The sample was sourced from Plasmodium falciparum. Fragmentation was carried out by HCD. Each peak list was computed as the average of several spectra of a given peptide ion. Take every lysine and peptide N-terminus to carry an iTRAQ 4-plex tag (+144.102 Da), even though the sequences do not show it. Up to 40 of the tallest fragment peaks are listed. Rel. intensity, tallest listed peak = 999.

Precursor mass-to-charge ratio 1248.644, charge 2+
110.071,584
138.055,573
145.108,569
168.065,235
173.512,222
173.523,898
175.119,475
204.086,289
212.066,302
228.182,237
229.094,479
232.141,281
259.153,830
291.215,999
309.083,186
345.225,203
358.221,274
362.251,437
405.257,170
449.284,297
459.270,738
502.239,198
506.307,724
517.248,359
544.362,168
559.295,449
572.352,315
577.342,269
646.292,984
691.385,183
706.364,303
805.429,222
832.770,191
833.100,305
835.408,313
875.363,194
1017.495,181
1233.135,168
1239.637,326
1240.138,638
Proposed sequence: NVSNFEEIKKNDENNNR
Conf.: very strong, 99%
Intensity explained: 36%; Bonds covered: 9 of 16; Order not shown by the fragments: S3-N4, E7-K10, N11-D12
What each peak is:
y5: 646.292
b1: 259.153
prec-17^2+: 1240.138
cleaved tag: 145.108
y1: 175.119
b4: 559.295
y4: 517.248
prec-18^2+: 1239.637
b6: 835.408
b5: 706.364
b2: 358.221
y7: 875.363